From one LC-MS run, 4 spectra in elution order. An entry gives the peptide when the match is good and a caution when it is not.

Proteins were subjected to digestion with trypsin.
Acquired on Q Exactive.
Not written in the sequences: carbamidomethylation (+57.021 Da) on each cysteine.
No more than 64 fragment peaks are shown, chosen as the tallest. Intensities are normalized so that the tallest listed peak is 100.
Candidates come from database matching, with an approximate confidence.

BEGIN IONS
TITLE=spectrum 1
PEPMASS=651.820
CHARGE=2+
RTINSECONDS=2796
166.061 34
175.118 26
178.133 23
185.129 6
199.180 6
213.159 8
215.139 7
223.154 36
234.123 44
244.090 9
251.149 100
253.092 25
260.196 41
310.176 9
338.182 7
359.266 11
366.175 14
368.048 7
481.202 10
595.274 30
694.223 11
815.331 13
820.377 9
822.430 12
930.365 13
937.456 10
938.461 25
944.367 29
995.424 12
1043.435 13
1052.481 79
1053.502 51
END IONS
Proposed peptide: LHDDAWINYR [highly likely]
Residues the ladder does not order: A5-N8
Peak labels: 251.149 = b(2), 1052.481 = y(8), 223.154 = a(2), 595.274 = y(9)(2+), 175.118 = y(1), 253.092 = HD internal, 366.175 = b(3), 822.430 = y(6), 937.456 = y(7), 481.202 = b(4), 338.182 = y(2)

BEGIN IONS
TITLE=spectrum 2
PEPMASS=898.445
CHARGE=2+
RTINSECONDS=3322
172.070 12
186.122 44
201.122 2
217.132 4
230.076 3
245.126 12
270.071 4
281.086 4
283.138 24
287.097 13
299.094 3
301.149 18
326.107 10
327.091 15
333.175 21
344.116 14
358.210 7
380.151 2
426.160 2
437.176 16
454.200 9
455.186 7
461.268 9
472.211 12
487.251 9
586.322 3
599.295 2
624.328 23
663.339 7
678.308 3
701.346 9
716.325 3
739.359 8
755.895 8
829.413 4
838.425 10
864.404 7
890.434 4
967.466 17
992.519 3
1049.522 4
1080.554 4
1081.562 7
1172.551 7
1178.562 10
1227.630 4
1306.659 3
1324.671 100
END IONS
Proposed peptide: unknown

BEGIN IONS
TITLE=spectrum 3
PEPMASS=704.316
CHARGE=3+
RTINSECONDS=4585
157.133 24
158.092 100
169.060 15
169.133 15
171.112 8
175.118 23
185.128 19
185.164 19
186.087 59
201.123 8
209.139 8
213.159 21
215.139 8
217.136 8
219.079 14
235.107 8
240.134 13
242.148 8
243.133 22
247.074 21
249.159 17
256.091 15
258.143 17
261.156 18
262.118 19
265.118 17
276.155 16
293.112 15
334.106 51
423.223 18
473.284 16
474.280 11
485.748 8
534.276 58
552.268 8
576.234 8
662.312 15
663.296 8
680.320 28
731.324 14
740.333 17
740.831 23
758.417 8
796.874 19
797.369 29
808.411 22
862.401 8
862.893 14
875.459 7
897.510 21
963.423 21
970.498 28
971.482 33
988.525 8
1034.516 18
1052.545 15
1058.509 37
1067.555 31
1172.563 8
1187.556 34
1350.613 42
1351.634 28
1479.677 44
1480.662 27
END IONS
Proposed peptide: no peptide assigned

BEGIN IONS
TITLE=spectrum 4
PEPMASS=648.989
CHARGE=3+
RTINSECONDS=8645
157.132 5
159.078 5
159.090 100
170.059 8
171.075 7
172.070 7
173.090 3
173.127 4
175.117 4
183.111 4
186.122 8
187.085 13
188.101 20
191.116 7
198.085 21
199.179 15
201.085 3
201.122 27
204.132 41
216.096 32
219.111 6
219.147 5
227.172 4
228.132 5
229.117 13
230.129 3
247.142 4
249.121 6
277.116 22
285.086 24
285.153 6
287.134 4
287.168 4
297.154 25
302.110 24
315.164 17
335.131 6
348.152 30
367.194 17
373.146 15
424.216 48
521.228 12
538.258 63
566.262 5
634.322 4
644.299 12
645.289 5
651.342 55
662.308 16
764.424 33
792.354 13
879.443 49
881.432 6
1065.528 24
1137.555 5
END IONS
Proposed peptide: unidentified